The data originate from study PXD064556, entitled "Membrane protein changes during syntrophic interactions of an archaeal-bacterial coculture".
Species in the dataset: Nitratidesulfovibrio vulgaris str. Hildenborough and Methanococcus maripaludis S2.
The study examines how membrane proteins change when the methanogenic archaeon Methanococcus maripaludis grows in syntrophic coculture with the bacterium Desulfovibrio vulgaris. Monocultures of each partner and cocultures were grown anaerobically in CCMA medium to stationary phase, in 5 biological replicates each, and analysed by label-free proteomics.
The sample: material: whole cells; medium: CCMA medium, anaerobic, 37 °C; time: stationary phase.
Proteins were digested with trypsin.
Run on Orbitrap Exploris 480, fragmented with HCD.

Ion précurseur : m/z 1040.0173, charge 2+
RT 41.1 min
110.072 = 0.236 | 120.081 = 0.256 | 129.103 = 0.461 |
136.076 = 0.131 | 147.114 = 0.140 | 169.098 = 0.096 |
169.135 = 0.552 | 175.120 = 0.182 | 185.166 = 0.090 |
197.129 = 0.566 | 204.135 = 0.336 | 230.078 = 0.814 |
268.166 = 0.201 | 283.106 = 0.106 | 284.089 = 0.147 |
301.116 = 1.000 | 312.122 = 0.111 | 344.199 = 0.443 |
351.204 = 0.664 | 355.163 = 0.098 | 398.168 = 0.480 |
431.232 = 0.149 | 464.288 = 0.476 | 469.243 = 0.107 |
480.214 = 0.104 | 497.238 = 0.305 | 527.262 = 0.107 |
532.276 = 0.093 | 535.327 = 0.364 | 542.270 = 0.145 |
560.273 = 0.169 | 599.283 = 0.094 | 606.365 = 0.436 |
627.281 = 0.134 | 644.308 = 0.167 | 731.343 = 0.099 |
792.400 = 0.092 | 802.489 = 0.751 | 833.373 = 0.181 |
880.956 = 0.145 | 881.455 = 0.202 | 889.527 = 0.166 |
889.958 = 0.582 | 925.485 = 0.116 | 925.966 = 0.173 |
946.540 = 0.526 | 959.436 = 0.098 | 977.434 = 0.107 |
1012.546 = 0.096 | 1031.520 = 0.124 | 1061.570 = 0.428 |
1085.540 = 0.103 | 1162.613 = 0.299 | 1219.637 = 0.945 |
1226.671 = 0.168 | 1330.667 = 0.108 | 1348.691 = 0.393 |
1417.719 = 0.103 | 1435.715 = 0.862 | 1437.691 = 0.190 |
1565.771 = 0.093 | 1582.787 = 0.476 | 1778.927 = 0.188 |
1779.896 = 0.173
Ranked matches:
1) NDAPVFSEGTDGSPVAALFGK | 99%
Modifications: none
Formula: C92H139N23O32
Intensity explained: 84%
Bond coverage: 18 of 20
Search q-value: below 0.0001
Precursor neutral mass: 2078.020 Da
Peaks accounted for: 147.114 = y(1)+; 204.135 = y(2)+; 351.204 = y(3)+; 464.288 = y(4)+; 535.327 = y(5)+; 606.365 = y(6)+; 802.489 = y(8)+; 889.527 = y(9)+; 946.540 = y(10)+; 1061.570 = y(11)+; 1162.613 = y(12)+; 1219.637 = y(13)+; 1348.691 = y(14)+; 1435.715 = y(15)+; 1582.787 = y(16)+; 1778.927 = y(18)+; 889.958 = y(18)++; 925.485 = y(19)++; 230.078 = b(2)+; 301.116 = b(3)+; 398.168 = b(4)+; 497.238 = b(5)+; 644.308 = b(6)+; 731.343 = b(7)+; 129.103 = y(1)-H2O+; 1330.667 = y(14)-H2O+; 1417.719 = y(15)-H2O+; 1565.771 = y(16)-NH3+; 880.956 = y(18)-H2O++; 283.106 = b(3)-H2O+; 284.089 = b(3)-NH3+; 480.214 = b(5)-NH3+; 627.281 = b(6)-NH3+; 469.243 = a(5)+; 169.098 = AP internal; 169.135 = PV-CO internal; 197.129 = PV internal; 268.166 = APV internal; 344.199 = PVF internal; 431.232 = PVFS internal; 560.273 = PVFSE internal; 120.081 = immonium F; 881.455 = y(18)-H2O++ 13C